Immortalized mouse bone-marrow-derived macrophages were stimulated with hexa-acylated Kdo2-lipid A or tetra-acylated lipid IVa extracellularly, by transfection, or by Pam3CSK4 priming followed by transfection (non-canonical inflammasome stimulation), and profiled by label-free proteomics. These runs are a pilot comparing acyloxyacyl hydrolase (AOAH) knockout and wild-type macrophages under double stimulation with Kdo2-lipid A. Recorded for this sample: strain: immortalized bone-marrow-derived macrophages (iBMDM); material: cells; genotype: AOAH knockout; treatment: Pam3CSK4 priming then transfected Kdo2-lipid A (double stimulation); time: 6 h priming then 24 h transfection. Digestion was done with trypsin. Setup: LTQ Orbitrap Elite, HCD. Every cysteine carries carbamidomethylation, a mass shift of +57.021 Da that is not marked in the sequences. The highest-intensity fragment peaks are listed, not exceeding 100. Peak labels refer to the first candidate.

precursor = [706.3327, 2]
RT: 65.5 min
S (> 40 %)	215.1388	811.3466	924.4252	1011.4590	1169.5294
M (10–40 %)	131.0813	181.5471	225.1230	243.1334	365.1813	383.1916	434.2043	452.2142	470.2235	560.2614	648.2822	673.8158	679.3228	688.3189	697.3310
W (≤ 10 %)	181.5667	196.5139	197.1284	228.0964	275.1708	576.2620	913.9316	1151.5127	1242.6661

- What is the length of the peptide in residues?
  Its length is 13 residues.

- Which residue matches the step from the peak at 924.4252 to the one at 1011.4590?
  Observed difference: 87.0338. Matching residue: serine (S). Residue mass: 87.0320.

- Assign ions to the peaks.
  y3 (275.1708); y6 (648.2822); y7 (811.3466); y8 (924.4252); y9 (1011.4590); y11 (1169.5294); b2 (243.1334); y11-18 (1151.5127); y11-18(2+) (576.2620); b2-18 (225.1230); b4-18 (383.1916); b5-18 (470.2235); a2 (215.1388); precursor-18(2+) (697.3310)

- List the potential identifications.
  EIGTSLYDEEGAK
ID confidence: 99%

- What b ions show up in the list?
  b2.

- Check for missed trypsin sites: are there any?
  None were missed.

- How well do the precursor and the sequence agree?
  Expected m/z 706.3330; deviation -0.4 ppm.